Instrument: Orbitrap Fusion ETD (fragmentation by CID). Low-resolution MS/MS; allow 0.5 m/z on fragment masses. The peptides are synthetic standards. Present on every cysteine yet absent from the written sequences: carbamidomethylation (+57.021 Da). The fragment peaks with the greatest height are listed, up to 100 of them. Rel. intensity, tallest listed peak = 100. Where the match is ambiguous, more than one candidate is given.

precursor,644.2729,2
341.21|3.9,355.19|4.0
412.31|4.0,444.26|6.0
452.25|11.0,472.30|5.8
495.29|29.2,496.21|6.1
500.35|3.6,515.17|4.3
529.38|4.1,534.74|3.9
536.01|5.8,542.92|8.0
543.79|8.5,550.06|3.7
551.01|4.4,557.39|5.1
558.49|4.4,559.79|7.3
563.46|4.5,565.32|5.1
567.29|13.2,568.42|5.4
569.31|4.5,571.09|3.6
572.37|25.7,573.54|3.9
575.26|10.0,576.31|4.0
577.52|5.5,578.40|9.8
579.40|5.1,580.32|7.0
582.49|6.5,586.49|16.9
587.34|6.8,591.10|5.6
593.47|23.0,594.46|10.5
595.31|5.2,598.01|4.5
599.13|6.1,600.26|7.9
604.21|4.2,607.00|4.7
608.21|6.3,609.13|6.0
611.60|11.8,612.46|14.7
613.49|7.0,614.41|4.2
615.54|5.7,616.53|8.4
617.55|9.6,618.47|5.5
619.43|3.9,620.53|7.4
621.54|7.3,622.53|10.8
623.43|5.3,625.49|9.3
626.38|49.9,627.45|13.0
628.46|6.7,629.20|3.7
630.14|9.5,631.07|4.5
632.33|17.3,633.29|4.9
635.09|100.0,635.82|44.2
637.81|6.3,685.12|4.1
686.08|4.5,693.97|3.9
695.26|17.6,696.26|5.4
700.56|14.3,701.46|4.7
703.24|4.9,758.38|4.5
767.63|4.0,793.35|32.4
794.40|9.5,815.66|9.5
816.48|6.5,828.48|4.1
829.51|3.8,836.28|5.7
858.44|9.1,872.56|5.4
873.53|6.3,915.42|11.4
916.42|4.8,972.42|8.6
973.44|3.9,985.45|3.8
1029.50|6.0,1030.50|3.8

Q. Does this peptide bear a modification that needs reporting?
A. No, none to report.

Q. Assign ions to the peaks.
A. 355.19 [b6-18], 452.25 [y4], 543.79 [y11(2+)], 567.29 [y5], 568.42 [y5 M+1], 572.37 [y12(2+)], 575.26 [b8-18], 576.31 [b8-18 M+1], 635.09 [prec-18(2+)], 695.26 [y6], 696.26 [y6 M+1], 836.28 [b10], 858.44 [y7], 915.42 [y8], 916.42 [y8 M+1], 972.42 [y9], 973.44 [y9 M+1], 1029.50 [y10], 1030.50 [y10 M+1]

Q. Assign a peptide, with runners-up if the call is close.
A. GSGGGGGYQDGGYR (confident)

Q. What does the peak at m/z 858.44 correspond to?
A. At m/z 858.44 the ion is y7, which denotes the last 7 residues (YQDGGYR), charge 1+.